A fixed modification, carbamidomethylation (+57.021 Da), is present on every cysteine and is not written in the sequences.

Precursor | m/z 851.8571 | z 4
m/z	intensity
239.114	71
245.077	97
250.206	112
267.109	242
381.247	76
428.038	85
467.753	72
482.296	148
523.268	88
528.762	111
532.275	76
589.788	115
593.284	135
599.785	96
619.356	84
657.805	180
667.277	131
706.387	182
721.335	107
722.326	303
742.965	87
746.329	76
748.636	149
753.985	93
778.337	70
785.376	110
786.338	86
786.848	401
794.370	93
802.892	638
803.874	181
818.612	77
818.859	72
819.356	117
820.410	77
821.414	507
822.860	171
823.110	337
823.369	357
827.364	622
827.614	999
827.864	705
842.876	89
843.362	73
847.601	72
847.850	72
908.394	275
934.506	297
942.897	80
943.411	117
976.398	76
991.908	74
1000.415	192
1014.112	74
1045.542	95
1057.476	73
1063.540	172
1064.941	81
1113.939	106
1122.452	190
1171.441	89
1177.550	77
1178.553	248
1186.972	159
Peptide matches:
1. HEEQQR(+6.02)ELEEEEENS(+79.97)DEDELDSHTMVK(+4.03)	secure, 99%
Monoisotopic mass: 3403.3916 Da
Mass error: +2.2 ppm
Explained intensity: 65%
Backbone bonds with an ion: 16 of 26
Protein: Serine/threonine-protein kinase 3 (STK3, Q13188)
Organism: Homo sapiens
Labelled peaks: 827.61 -> p-H3PO4++++ iso1; 827.86 -> p-H3PO4++++ iso2; 827.36 -> p-H3PO4++++; 821.41 -> y7; 786.85 -> b12++; 722.33 -> b11++; 934.51 -> y8; 908.39 -> b14++; 267.11 -> b2; 1000.42 -> b16-H3PO4++; 1122.45 -> b18-H3PO4++; 706.39 -> y6; 657.81 -> b10++; 1063.54 -> y9; 1186.97 -> b19-H3PO4++; 482.30 -> y4; 593.28 -> b9++; 589.79 -> y10++; 250.21 -> y2; 528.76 -> b8++; 1113.94 -> b17++; 245.08 -> internal DE; 1045.54 -> y9-H2O; 1171.44 -> b18++; 523.27 -> y9-H2O++; 619.36 -> y5; 1064.94 -> b17-H3PO4++; 942.90 -> b15-H3PO4++; 381.25 -> y3; 532.28 -> y9++; 746.33 -> y13-H3PO4++; 847.60 -> p-NH3++++; 467.75 -> y8++; 847.85 -> p-NH3++++ iso1; 239.11 -> a2; 778.34 -> b12-NH3++

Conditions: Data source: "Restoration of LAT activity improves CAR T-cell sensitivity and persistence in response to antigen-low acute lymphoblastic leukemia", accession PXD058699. organism=Homo sapiens. SDS/TCEP lysis, SP3 digestion with Lys-C/trypsin, TiO2 then Fe-NTA phosphopeptide enrichment, high-pH C18 fractionation into 12 concatenated fractions; SILAC (light/medium/heavy) analysed on Q Exactive HF-X. Sample conditions: strain: Jurkat (CD22BBz CAR clone) co-incubated with NALM6; material: cells; time: 15 min co-incubation; extract: phosphopeptides (TiO2 and Fe-NTA enrichment); fraction: high pH fraction 6. Protein cleavage by trypsin. The instrument in this experiment was Q Exactive HF-X; ions were fragmented by HCD.